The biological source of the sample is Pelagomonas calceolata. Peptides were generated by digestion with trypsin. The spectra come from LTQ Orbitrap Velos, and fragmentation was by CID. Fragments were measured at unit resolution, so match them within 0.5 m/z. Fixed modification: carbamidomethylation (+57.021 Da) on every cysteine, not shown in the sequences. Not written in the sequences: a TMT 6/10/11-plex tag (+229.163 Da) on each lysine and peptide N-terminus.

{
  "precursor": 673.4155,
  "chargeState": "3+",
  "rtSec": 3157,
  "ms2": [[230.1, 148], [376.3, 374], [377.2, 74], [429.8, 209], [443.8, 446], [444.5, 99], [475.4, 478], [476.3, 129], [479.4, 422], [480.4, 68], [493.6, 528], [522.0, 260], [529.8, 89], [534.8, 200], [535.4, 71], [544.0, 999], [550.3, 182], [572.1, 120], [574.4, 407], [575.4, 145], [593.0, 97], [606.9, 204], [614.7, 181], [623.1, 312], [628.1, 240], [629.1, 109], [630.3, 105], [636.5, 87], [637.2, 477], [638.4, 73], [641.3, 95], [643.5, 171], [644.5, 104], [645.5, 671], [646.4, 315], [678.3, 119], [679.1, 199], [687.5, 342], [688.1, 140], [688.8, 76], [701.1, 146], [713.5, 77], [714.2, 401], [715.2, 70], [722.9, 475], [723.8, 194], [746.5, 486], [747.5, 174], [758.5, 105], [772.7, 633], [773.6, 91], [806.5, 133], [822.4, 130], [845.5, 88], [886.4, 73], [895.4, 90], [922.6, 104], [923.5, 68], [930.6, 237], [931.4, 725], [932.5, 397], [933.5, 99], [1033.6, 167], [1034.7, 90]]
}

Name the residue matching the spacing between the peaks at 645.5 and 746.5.
The distance between the peaks is 101.0, which fits the residue mass of threonine (T), 101.0.

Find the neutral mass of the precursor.
First m/z − 1.00728, then × 3: 2017.225 Da.

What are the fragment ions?
y1 at 376.3, y2 at 475.4, y3 at 574.4, y4 at 645.5, y5 at 746.5, y7 at 1033.6, y10++ at 688.1, b3 at 758.5, b4++ at 443.8, b5++ at 493.6, b6++ at 544.0, b7++ at 637.2, b8++ at 687.5, b9++ at 722.9, b10++ at 772.7, b6-H2O++ at 534.8, b7-H2O++ at 628.1, y1 isotope at 377.2, y2 isotope at 476.3, y3 isotope at 575.4, y4 isotope at 646.4, y5 isotope at 747.5, y7 isotope at 1034.7

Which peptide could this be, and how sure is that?
GKNQVTWTAVVK
Match confidence: 99%
Lower-ranked matches: none

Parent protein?
Uncharacterized protein (PECAL_5P14700, A0A8J2SZV4), residues 95 to 106.

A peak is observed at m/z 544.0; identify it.
The peak at m/z 544.0 is assigned to b6++, which represents the first 6 residues (GKNQVT), charge 2+.